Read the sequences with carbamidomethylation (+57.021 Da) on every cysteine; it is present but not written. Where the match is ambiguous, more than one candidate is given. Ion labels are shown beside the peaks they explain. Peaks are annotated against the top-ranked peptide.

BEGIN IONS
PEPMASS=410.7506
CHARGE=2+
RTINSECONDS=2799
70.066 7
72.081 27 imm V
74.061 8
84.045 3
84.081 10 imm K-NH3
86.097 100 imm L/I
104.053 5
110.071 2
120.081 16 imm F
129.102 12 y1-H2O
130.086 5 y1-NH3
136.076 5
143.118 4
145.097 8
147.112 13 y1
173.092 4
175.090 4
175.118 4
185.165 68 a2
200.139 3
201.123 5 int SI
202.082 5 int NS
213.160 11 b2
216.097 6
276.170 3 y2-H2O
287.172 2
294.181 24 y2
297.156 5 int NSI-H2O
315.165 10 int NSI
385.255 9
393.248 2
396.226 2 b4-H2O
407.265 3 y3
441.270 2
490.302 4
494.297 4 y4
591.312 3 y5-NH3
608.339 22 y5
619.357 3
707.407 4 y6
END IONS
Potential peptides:
1. LVNSIFK (99%)
PTMs: none
Chemical formula: C39H65N9O10
Calculated mass: 819.4854 Da
Precursor mass error: +1.5 ppm
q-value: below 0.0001
Taxon: Nasonia vitripennis
Order not shown by the fragments: none

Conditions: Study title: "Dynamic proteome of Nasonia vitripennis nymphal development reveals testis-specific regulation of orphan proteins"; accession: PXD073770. The sample was obtained from Nasonia vitripennis. enzyme=trypsin. Instrument: Q Exactive HF.